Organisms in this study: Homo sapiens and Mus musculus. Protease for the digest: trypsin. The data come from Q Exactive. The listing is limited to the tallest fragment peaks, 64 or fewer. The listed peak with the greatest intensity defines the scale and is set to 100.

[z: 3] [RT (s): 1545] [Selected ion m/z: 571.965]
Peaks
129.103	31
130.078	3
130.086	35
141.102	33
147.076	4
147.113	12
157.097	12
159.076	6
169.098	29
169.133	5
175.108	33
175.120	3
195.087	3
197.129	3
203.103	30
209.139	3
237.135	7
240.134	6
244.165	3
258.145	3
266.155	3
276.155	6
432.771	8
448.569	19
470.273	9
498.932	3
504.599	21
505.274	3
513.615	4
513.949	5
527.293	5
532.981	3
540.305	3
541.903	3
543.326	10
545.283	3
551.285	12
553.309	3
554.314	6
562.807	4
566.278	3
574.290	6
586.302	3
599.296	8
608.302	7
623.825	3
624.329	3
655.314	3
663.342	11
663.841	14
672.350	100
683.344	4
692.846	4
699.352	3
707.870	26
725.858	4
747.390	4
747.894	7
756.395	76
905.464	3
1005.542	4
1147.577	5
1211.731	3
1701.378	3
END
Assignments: y1 +K at 147.113, y2 +E at 276.155, y7 at 905.464, y9 +NQ at 1147.577, y9++ at 574.290, y10++ +V at 623.825, y11++ +P at 672.350, y12++ +A at 707.870, y13++ +P at 756.395, y13+++ at 504.599, b2 +TT at 203.103, y1-H2O at 129.103, y1-NH3 at 130.086, y2-H2O at 258.145, y11-NH3++ at 663.841, y12-NH3++ at 699.352, y13-H2O++ at 747.390, b7-H2O at 663.342, a2 at 175.108, int. PA-CO at 141.102, int. PA at 169.098, int. PV-CO at 169.133, int. PV at 197.129, y10++ iso1 at 624.329, y13-H2O++ iso1 at 747.894
Rank 1: TTPAPVNQTDREKEK (confidence 0.99)
Modifications: none
Chemical formula: C71H120N22O27
Theoretical neutral mass: 1712.8693 Da
From protein: Neuron navigator 1 (NAV1, Q8NEY1)
Location: 726-740
Taxon: Homo sapiens
Neutral mass: 1712.873 Da